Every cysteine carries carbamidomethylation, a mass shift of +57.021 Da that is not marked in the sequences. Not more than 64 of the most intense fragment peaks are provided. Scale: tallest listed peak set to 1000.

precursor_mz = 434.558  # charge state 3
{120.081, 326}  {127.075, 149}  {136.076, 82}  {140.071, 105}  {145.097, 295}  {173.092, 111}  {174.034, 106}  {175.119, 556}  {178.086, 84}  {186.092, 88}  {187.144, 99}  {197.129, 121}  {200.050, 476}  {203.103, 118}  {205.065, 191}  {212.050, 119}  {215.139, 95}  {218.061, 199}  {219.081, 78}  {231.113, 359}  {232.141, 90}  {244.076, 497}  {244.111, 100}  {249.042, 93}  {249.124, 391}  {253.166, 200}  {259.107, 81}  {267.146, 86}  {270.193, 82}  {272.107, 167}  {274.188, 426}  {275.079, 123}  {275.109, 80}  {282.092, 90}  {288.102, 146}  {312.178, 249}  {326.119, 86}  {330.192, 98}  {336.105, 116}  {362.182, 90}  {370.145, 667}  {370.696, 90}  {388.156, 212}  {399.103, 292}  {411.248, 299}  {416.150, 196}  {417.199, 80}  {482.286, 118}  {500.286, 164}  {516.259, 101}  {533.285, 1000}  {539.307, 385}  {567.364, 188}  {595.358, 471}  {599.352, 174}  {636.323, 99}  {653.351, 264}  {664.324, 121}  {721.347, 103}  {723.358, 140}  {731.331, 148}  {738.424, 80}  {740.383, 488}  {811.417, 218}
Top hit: EFLTASNGAVHR (99%)
Monoisotopic mass: 1300.6524 Da
Intensity explained: 29%
Organism: Mycobacterium tuberculosis
Neutral mass: 1300.652 Da
Order not fixed by the main ion series: E1-T4
Ions assigned: 120.081 = immonium F, 175.119 = y1, 249.124 = a2, 259.107 = b2-H2O, 312.178 = y2, 362.182 = y7-NH3^2, 370.696 = y7^2, 411.248 = y3, 482.286 = y4, 539.307 = y5, 636.323 = y6-NH3, 653.351 = y6, 723.358 = y7-NH3, 740.383 = y7, 811.417 = y8
Looks chimeric with: M(+15.99)GMPFNR/2 at m/z 434.69, with 205.065 = b2, 336.105 = b3, 533.285 = y4, 664.324 = y5, 721.347 = y6

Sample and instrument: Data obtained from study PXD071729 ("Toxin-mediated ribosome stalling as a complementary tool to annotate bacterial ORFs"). The biological material was derived from Mycobacterium tuberculosis H37Rv. The digestion used trypsin. The instrument was Orbitrap Eclipse.